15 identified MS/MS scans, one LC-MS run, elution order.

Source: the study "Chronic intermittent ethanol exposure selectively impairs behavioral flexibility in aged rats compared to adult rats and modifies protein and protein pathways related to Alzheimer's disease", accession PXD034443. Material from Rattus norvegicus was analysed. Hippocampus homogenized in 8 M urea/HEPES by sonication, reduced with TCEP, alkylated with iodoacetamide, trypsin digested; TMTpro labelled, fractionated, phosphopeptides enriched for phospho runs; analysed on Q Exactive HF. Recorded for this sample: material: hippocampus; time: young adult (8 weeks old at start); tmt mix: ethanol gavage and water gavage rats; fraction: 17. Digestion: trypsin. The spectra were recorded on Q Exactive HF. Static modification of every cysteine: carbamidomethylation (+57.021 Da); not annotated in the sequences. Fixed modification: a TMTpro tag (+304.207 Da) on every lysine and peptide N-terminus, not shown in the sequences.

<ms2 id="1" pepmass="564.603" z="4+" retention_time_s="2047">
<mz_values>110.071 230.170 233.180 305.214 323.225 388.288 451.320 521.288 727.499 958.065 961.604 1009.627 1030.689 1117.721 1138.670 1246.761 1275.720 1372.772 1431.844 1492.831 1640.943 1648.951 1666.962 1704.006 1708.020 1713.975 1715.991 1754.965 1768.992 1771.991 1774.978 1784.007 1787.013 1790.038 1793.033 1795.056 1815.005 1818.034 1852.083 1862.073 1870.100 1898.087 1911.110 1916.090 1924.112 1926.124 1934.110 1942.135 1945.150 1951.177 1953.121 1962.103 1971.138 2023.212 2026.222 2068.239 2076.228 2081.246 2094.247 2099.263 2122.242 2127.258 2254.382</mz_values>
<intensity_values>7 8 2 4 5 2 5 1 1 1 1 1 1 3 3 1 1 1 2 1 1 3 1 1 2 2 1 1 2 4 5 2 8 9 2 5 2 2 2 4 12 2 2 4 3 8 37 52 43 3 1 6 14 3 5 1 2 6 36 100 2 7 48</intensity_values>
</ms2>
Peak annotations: y1 (451.320); y3 (1030.689); y4 (1117.721); y5 (1246.761); y7 (1431.844); b4 (1009.627); b5 (1138.670); b7 (1372.772); cleaved tag (305.214)
First choice: SKGQESFKK, 90%
Chemical formula: C77[13C]28H175N17[15N]8O27 | Theoretical neutral mass: 2254.3791 Da | Backbone bonds with an ion: 6 of 8

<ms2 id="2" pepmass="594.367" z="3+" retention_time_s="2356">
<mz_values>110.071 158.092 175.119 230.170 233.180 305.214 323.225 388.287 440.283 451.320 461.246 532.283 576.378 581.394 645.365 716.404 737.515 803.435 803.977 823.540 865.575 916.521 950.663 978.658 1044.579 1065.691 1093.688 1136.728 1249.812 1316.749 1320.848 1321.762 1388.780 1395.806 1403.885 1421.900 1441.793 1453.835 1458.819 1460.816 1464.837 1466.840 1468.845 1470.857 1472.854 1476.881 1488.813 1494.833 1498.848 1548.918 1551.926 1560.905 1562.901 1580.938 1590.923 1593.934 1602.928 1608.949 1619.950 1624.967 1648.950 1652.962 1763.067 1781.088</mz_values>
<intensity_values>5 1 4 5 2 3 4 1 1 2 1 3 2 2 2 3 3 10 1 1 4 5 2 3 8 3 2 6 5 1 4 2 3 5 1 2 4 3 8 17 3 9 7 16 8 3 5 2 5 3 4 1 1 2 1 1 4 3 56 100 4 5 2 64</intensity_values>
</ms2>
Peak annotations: y1 (175.119); y4 (461.246); y5 (532.283); y6 (645.365); y7 (716.404); y8 (803.435); y9 (916.521); y10 (1044.579); b1 (737.515); b2 (865.575); b3 (978.658); b4 (1065.691); b5 (1136.728); b6 (1249.812); b7 (1320.848); b8 (1421.900); y1-NH3 (158.092); b8-H2O (1403.885); a3 (950.663); p (1781.088); cleaved tag (305.214)
First choice: KQISAIATQGR, 99%
Chemical formula: C65[13C]14H139N19[15N]4O22 | Theoretical neutral mass: 1780.0816 Da | Backbone bonds with an ion: 9 of 10

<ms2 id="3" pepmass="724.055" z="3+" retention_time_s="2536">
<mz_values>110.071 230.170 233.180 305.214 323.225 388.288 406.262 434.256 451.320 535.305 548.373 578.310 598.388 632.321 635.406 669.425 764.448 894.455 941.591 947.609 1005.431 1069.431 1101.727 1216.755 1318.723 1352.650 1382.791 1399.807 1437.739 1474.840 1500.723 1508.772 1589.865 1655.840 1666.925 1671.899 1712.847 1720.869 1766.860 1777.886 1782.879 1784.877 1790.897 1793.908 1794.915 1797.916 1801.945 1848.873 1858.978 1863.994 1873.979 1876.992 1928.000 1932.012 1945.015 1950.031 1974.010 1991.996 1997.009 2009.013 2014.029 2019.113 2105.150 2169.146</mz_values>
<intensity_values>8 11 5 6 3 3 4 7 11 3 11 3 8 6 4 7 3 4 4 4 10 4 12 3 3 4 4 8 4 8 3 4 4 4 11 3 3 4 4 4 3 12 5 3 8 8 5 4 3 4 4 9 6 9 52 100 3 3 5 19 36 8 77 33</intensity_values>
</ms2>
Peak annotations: y1 (451.320); y2 (598.388); y3 (669.425); y4 (1101.727); y5 (1216.755); y7 (1474.840); y8 (1589.865); b1 (434.256); b6 (1069.431); b3-CH4SO (632.321); b6-CH4SO (1005.431); b7-CH4SO (1437.739); b8-CH4SO (1508.772); b9-CH4SO (1655.840); a1 (406.262); cleaved tag (305.214)
First choice: EM[Oxidation]DEEDKAFK, 90%
Chemical formula: C76[13C]21H155N15[15N]6O31S | Theoretical neutral mass: 2169.1445 Da | Backbone bonds with an ion: 8 of 9

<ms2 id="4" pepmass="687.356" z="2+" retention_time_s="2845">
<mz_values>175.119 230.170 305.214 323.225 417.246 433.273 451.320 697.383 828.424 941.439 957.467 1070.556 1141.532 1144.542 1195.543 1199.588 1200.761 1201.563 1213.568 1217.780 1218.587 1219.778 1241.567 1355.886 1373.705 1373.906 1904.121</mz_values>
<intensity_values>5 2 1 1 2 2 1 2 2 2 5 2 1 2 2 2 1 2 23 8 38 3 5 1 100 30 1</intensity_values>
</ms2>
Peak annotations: y1 (175.119); y3 (417.246); y7 (941.439); b1 (433.273); b3 (697.383); b4 (828.424); b5 (957.467); b6 (1070.556); b7 (1199.588); p (1373.705); cleaved tag (305.214)
First choice: QYTMELER, 90%
Chemical formula: C53[13C]7H97N13[15N]2O19S | Theoretical neutral mass: 1372.6981 Da | Backbone bonds with an ion: 6 of 7

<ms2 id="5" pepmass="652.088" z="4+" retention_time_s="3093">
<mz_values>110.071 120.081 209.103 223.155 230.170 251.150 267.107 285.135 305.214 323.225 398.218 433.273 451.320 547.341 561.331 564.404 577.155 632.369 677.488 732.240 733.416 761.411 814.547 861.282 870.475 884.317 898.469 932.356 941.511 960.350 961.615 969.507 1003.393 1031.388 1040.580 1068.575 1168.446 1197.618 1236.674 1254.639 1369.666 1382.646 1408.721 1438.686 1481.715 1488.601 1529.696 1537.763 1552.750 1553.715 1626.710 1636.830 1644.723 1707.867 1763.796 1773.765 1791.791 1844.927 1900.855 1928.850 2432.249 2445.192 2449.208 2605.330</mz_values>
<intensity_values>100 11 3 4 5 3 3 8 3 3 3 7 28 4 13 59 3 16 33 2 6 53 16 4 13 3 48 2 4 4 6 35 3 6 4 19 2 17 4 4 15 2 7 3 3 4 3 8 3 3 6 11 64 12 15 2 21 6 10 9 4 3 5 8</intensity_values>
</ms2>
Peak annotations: y1 (451.320); y2 (564.404); y3 (677.488); y4 (814.547); y5 (961.615); y7 (1236.674); y9 (1408.721); y10 (1537.763); y11 (1636.830); y12 (1707.867); y13 (1844.927); b1 (433.273); b2 (561.331); b3 (632.369); b4 (761.411); b5 (898.469); b6 (969.507); b7 (1068.575); b8 (1197.618); b9 (1254.639); b10 (1369.666); b11 (1529.696); b12 (1644.723); b13 (1791.791); b14 (1928.850); b12-H2O (1626.710); a4 (733.416); a5 (870.475); a6 (941.511); a7 (1040.580); a13 (1763.796); a14 (1900.855); p (2605.330); HA internal (209.103); HI-CO internal (223.155); HI internal (251.150); EH internal (267.107); FH internal (285.135); FHI internal (398.218); immonium H (110.071); immonium F (120.081); cleaved tag (305.214)
First choice: QQAEHAVEGDCDFHILK, 99%
Chemical formula: C101[13C]14H179N27[15N]4O35S | Theoretical neutral mass: 2604.3252 Da | Backbone bonds with an ion: 16 of 16

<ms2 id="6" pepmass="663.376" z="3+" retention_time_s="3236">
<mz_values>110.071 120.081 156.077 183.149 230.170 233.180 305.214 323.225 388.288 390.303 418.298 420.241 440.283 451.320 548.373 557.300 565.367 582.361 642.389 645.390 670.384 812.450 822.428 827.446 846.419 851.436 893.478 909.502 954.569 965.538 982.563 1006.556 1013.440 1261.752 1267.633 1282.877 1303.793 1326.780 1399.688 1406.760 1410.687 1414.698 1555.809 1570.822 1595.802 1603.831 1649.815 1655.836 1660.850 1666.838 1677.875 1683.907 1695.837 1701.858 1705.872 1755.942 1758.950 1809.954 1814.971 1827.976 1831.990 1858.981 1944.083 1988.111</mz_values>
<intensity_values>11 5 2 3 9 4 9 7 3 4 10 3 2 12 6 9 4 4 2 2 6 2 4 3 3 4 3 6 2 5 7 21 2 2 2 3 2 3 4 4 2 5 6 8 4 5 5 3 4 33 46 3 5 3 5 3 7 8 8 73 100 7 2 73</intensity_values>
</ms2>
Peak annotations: y1 (451.320); y2 (582.361); y4 (812.450); y5 (909.502); y6 (1006.556); y11 (1570.822); b1 (418.298); b2 (565.367); b6 (982.563); b10 (1406.760); b6-NH3 (965.538); a1 (390.303); a6 (954.569); p (1988.111); immonium F (120.081); cleaved tag (305.214)
First choice: LFSSSRPPTEMK, 99%
Chemical formula: C76[13C]14H148N18[15N]4O25S | Theoretical neutral mass: 1987.1058 Da | Backbone bonds with an ion: 7 of 11

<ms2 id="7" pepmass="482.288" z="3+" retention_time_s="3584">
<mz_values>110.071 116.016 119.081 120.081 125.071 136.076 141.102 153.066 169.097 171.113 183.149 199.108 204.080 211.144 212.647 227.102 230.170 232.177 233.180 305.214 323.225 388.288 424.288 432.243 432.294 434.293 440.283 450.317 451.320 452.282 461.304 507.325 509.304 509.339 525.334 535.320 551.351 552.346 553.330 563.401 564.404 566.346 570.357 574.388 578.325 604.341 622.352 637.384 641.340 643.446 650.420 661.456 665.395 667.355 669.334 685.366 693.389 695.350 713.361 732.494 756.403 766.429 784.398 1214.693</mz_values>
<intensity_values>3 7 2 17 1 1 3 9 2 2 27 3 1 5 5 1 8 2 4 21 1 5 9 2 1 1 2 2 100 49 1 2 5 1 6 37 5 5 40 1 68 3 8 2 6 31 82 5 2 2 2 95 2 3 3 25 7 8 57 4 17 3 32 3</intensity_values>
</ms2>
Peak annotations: y1 (451.320); y2 (564.404); y3 (661.456); y4 (732.494); b1 (452.282); b2 (553.330); b3 (713.361); b4 (784.398); y1-NH3 (434.293); y3-H2O (643.446); b2-H2O (535.320); b3-H2O (695.350); a1 (424.288); a2 (525.334); a3 (685.366); a4 (756.403); AP-CO internal (141.102); AP internal (169.097); PL-CO internal (183.149); PL internal (211.144); immonium F (120.081); cleaved tag (305.214)
First choice: FTCAPLK, 99%
Chemical formula: C54[13C]14H111N11[15N]4O16S | Theoretical neutral mass: 1443.8405 Da | Backbone bonds with an ion: 6 of 6

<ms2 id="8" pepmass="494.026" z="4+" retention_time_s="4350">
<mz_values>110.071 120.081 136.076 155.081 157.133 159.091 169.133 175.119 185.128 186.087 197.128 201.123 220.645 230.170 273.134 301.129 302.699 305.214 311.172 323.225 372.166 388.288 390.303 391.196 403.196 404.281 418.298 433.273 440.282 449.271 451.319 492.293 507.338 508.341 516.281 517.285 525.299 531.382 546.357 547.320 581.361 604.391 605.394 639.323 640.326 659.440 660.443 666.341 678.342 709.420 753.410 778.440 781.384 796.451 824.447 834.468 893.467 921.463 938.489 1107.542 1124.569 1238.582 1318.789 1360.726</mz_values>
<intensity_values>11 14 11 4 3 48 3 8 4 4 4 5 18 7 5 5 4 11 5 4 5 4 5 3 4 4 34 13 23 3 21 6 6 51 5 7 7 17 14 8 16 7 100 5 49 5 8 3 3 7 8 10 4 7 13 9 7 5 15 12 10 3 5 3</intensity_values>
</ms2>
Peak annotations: y1 (451.319); y2 (508.341); y3 (605.394); b2 (525.299); b3 (640.326); b4 (753.410); b5 (824.447); b6 (938.489); b7 (1124.569); b6-NH3 (921.463); b7-NH3 (1107.542); b8-NH3 (1238.582); a1 (440.282); a5 (796.451); PG internal (155.081); LA-CO internal (157.133); LA internal (185.128); AN internal (186.087); NW-CO internal (273.134); NW internal (301.129); ANW internal (372.166); immonium Y (136.076); immonium W (159.091); cleaved tag (305.214)
First choice: YGDLANWMIPGK, 99%
Chemical formula: C79[13C]14H143N17[15N]4O23S | Theoretical neutral mass: 1972.0737 Da | Backbone bonds with an ion: 9 of 11

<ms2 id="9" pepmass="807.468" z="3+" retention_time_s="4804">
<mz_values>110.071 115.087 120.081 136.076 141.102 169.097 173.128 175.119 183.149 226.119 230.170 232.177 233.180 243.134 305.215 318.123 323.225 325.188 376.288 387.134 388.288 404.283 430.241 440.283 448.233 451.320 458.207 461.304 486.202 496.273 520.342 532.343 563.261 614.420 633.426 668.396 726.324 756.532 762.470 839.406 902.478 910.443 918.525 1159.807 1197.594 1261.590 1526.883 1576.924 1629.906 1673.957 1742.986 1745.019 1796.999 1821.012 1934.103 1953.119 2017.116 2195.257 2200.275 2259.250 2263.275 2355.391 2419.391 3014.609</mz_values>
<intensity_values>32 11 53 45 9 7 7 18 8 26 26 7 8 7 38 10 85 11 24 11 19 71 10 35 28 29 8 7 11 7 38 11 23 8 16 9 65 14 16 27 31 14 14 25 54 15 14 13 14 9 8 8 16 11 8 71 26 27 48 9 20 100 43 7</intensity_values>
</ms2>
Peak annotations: y1 (175.119); y4 (430.241); y8 (902.478); y11 (1261.590); y15 (2017.116); b1 (404.283); b3 (614.420); b5 (1159.807); y11-CH4SO (1197.594); y12-CH4SO (1629.906); y13-CH4SO (1742.986); y15-CH4SO (1953.119); a1 (376.288); cleaved tag (305.215)
First choice: VPILKPM[Oxidation]DLMVEASPR, 90%
Chemical formula: C96[13C]14H188N22[15N]4O29S2 | Theoretical neutral mass: 2419.3828 Da | Backbone bonds with an ion: 6 of 15

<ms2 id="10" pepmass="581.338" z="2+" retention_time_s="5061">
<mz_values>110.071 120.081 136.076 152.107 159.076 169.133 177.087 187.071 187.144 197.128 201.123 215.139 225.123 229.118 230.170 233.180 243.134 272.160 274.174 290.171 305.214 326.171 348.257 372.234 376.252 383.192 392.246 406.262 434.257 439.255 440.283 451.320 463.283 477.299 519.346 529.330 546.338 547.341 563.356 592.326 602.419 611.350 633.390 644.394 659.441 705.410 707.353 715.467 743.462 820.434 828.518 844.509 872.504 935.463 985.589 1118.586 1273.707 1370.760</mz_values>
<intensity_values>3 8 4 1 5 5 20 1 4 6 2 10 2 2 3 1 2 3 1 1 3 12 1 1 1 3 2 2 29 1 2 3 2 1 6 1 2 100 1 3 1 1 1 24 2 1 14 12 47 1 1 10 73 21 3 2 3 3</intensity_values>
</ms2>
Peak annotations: y2 (177.087); y3 (290.171); b1 (434.257); b2 (547.341); b3 (644.394); b4 (743.462); b5 (872.504); b6 (985.589); y2-H2O (159.076); y3-H2O (272.160); b2-H2O (529.330); a1 (406.262); a2 (519.346); a4 (715.467); a5 (844.509); PV-CO internal (169.133); LT-CO internal (187.144); PV internal (197.128); VE-CO internal (201.123); LT internal (215.139); EL-H2O internal (225.123); VE internal (229.118); EL internal (243.134); PVE internal (326.171); LPVE internal (439.255); cleaved tag (305.214)
First choice: ELPVELTG, 99%
Chemical formula: C46[13C]7H89N9[15N]2O17 | Theoretical neutral mass: 1160.6613 Da | Backbone bonds with an ion: 6 of 7

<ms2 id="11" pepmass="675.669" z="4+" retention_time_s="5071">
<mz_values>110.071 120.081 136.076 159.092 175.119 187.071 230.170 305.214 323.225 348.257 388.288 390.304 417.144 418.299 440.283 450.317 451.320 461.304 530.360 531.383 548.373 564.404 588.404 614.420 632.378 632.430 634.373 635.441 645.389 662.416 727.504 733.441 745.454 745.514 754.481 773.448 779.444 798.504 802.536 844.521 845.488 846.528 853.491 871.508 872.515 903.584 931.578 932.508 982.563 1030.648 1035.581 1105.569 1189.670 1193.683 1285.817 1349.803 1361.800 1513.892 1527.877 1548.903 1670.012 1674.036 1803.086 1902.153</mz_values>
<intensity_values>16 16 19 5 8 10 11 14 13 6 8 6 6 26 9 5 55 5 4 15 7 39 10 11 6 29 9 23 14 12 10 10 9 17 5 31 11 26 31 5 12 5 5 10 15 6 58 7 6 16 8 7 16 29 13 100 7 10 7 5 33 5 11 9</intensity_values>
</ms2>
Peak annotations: y1 (451.320); y2 (564.404); y3 (635.441); y4 (798.504); y9 (1670.012); b1 (418.299); b2 (531.383); b3 (632.430); b4 (745.514); b5 (802.536); b6 (931.578); b7 (1030.648); b11 (1803.086); b12 (1902.153); b3-H2O (614.420); b4-H2O (727.504); a1 (390.304); a6 (903.584); GE internal (187.071); PK internal (530.360); PKD internal (645.389); PKDQ internal (773.448); PKDQV internal (872.515); PKDQVY internal (1035.581); immonium Y (136.076); cleaved tag (305.214)
First choice: ILTLGEVPKDQVYALK, 99%
Chemical formula: C107[13C]21H214N22[15N]6O33 | Theoretical neutral mass: 2698.6455 Da | Backbone bonds with an ion: 12 of 15

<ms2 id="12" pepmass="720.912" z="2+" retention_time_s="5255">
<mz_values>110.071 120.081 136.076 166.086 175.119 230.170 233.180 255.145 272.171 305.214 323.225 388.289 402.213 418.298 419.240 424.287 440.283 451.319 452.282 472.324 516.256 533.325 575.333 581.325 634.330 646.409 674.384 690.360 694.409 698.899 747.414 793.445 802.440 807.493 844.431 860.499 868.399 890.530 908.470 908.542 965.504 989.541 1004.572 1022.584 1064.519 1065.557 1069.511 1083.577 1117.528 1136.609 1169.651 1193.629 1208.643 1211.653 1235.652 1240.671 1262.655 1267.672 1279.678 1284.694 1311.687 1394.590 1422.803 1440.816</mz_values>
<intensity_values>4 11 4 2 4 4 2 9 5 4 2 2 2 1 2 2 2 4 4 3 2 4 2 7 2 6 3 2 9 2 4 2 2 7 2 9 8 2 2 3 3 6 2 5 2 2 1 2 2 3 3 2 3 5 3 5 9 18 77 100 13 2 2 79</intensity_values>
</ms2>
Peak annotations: y1 (175.119); y2 (272.171); y3 (419.240); y5 (634.330); y6 (747.414); y7 (860.499); y8 (989.541); b1 (452.282); b2 (581.325); b3 (694.409); b4 (807.493); b5 (908.542); b6 (1022.584); b7 (1169.651); y2-NH3 (255.145); y3-NH3 (402.213); y4-NH3 (516.256); b5-H2O (890.530); b6-H2O (1004.572); a1 (424.287); p (1440.816); immonium F (120.081); cleaved tag (305.214)
First choice: FELLTNFPR, 99%
Chemical formula: C62[13C]7H106N14[15N]2O17 | Theoretical neutral mass: 1439.8097 Da | Backbone bonds with an ion: 8 of 8

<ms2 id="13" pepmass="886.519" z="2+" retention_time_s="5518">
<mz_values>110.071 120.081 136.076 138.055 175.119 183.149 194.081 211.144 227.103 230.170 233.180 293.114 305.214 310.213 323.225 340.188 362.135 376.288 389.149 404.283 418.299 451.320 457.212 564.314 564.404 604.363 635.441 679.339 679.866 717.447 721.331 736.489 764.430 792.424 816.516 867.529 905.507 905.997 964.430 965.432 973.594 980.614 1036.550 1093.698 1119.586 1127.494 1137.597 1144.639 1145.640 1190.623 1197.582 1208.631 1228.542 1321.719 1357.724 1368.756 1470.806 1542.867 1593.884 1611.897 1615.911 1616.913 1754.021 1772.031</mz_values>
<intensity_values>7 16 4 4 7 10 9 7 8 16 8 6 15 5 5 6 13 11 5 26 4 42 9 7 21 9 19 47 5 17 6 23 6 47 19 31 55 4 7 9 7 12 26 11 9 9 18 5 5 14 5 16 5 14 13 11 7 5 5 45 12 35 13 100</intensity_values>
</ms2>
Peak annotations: y1 (451.320); y2 (564.404); y3 (635.441); y4 (736.489); y5 (867.529); y6 (980.614); y7 (1093.698); y9 (1368.756); b1 (404.283); b2 (564.314); b3 (679.339); b4 (792.424); b5 (905.507); b6 (1036.550); b7 (1137.597); b8 (1208.631); b9 (1321.719); b7-H2O (1119.586); b8-H2O (1190.623); a1 (376.288); a4 (764.430); p (1772.031); CDL internal (389.149); cleaved tag (305.214)
First choice: VCDLIMTAIK, 99%
Chemical formula: C66[13C]14H140N14[15N]4O21S2 | Theoretical neutral mass: 1771.0233 Da | Backbone bonds with an ion: 9 of 9

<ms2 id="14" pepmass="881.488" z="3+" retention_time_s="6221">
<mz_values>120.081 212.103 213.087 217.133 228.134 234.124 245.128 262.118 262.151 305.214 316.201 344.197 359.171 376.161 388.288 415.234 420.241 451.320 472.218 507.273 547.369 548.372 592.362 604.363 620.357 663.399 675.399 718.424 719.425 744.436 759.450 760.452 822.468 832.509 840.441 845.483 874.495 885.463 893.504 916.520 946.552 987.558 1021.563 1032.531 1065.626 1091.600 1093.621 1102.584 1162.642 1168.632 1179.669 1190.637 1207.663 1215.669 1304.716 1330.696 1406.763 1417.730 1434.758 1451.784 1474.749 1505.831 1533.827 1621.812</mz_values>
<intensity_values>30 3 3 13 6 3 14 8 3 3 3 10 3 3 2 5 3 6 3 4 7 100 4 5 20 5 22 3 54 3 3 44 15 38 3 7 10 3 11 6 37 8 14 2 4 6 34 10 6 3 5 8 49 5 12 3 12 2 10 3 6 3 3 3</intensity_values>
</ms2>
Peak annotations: y1 (451.320); y2 (548.372); y3 (663.399); y4 (760.452); y5 (874.495); y6 (1021.563); b1 (420.241); b2 (507.273); b3 (620.357); b4 (719.425); b5 (832.509); b6 (946.552); b7 (1093.621); b8 (1207.663); b9 (1304.716); b10 (1451.784); y12-NH3++ (840.441); b8-NH3 (1190.637); b10-NH3 (1434.758); b11-NH3 (1533.827); a3 (592.362); a7 (1065.626); a8 (1179.669); NP internal (212.103); PD internal (213.087); PF-CO internal (217.133); LN internal (228.134); NF-CO internal (234.124); PF internal (245.128); NF internal (262.118); PFV internal (344.197); FNP internal (359.171); NFN internal (376.161); PFVA internal (415.234); immonium F (120.081); cleaved tag (305.214)
First choice: DSIVLNFNPFVAFNPDPK, 99%
Chemical formula: C112[13C]14H190N24[15N]4O33 | Theoretical neutral mass: 2641.4401 Da | Backbone bonds with an ion: 16 of 17

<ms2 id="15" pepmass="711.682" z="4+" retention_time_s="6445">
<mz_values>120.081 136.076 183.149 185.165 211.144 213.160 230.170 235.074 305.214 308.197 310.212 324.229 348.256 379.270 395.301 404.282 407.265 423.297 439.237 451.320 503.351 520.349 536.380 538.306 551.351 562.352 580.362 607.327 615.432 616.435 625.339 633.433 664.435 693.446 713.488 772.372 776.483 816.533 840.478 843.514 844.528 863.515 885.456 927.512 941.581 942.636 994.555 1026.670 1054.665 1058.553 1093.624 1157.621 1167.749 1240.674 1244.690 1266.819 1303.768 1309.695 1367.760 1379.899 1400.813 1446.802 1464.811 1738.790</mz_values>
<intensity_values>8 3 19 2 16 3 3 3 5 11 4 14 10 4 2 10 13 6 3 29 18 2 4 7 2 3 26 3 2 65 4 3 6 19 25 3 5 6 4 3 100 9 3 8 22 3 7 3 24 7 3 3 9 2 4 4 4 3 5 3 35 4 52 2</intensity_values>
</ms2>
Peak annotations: y1 (451.320); y2 (580.362); y3 (693.446); y4 (840.478); y5 (927.512); y6 (1058.553); y7 (1157.621); y9 (1367.760); y10 (1464.811); b1 (404.282); b2 (503.351); b3 (616.435); b4 (713.488); b5 (844.528); b6 (941.581); b7 (1054.665); b8 (1167.749); b9 (1266.819); b10 (1379.899); y2-H2O (562.352); y4-CH4SO (776.483); y5-CH4SO (863.515); y6-CH4SO (994.555); y7-CH4SO (1093.624); y9-CH4SO (1303.768); y10-CH4SO (1400.813); y10-H2O (1446.802); a5 (816.533); a7 (1026.670); LP-CO internal (183.149); VL-CO internal (185.165); LP internal (211.144); VL internal (213.160); SM[Oxidation] internal (235.074); LPP internal (308.197); VLP internal (310.212); PIL internal (324.229); VLPP internal (407.265); PILV internal (423.297); LPMP internal (439.237); PILVL internal (536.380); PPIVM internal (538.306); PPIVMS internal (625.339); PILVLP internal (633.433); cleaved tag (305.214)
First choice: VVLPMPILVLPPIVMSM[Oxidation]LEK, 99%
Chemical formula: C121[13C]14H233N23[15N]4O31S3 | Theoretical neutral mass: 2842.6999 Da | Backbone bonds with an ion: 18 of 19